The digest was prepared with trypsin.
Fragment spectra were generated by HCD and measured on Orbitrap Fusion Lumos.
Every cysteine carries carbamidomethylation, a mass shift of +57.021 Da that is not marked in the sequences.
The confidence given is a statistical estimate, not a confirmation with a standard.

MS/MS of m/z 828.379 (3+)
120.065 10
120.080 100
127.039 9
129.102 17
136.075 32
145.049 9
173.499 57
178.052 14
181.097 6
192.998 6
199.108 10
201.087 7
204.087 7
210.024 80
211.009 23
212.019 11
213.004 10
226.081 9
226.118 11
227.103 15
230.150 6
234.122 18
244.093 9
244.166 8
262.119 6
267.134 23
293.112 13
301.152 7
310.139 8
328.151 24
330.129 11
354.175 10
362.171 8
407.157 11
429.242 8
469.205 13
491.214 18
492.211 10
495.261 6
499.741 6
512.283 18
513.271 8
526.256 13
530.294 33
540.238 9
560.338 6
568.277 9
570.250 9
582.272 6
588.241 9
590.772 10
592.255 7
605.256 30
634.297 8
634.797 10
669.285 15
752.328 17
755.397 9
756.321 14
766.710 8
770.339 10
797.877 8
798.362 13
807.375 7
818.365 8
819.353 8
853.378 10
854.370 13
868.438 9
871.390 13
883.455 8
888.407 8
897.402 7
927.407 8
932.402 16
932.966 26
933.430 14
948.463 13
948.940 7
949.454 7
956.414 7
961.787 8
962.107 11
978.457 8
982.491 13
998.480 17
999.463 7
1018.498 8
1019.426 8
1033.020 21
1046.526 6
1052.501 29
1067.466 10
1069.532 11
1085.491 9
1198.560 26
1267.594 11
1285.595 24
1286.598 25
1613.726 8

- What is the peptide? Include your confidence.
  KTAQTPQQDAESPETPTYENFT 99%

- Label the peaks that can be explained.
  {"120.080": "F immonium", "530.294": "b5", "136.075": "Y immonium", "605.256": "int PTYEN", "1052.501": "b10-NH3", "1198.560": "b11", "1286.598": "b12 M+1", "1285.595": "b12", "328.151": "int PET", "267.134": "y2", "491.214": "int PTYE", "512.283": "b5-H2O", "998.480": "b9", "669.285": "int PQQDAE", "756.321": "y6-H2O", "526.256": "b10-H2O²⁺", "871.390": "y7", "854.370": "y7-NH3", "798.362": "b15-NH3²⁺", "469.205": "int PQQD", "1069.532": "b10", "1267.594": "b12-H2O", "407.157": "int YEN", "590.772": "b11-H2O²⁺", "634.797": "b12-NH3²⁺", "354.175": "int PQQ", "120.065": "y1", "492.211": "y4-H2O", "853.378": "y7-H2O", "755.397": "b7", "540.238": "int PQQDA", "797.877": "b15-H2O²⁺", "429.242": "b4", "513.271": "b5-NH3", "634.297": "b12-H2O²⁺", "362.171": "int PTY", "978.457": "b18-H2O²⁺", "310.139": "int PET-H2O", "883.455": "b8", "897.402": "b17-NH3²⁺", "230.150": "b2", "499.741": "b9²⁺"}